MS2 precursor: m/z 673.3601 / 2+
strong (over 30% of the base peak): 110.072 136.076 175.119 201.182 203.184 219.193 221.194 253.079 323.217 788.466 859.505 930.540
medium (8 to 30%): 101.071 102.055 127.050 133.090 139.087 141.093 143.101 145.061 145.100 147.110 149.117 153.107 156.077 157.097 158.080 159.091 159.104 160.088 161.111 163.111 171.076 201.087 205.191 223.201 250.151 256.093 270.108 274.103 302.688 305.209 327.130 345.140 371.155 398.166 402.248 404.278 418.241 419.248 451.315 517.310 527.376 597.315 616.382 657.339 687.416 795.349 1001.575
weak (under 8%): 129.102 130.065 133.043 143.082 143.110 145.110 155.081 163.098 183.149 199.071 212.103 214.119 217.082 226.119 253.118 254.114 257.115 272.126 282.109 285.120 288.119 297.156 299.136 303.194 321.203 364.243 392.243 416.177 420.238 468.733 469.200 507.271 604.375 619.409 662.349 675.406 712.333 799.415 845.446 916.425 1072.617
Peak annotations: 102.06 (imm E) | 127.05 (b2-H2O) | 145.06 (b2) | 175.12 (y1) | 214.12 (AAA internal) | 254.11 (EAA-H2O internal) | 256.09 (b3-H2O) | 270.11 (SEA-H2O internal) | 272.13 (EAA internal) | 274.10 (b3) | 288.12 (SEA internal) | 327.13 (b4-H2O) | 345.14 (b4) | 398.17 (b5-H2O) | 416.18 (b5) | 418.24 (y4) | 469.20 (b6-H2O) | 517.31 (y5) | 616.38 (y6) | 687.42 (y7) | 712.33 (b9-H2O) | 788.47 (y8) | 859.51 (y9) | 930.54 (y10) | 1001.58 (y11) | 1072.62 (y12)
Peptide: GSEAAAATAVVAATR
Confidence in the match: secure, 99%
Modifications: none; Chemical formula: C55H96N18O21; Mass error: +4.4 ppm; Precursor neutral mass: 1344.706 Da; Residues the ladder does not order: G1-S2, A12-T14

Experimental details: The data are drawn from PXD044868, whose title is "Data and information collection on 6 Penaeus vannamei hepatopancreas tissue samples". The sample originates from Penaeus vannamei. Sample details: material: hepatopancreas; treatment: white spot syndrome virus infection; time: 12 h post infection. Digest: trypsin. MS instrument: Q Exactive HF.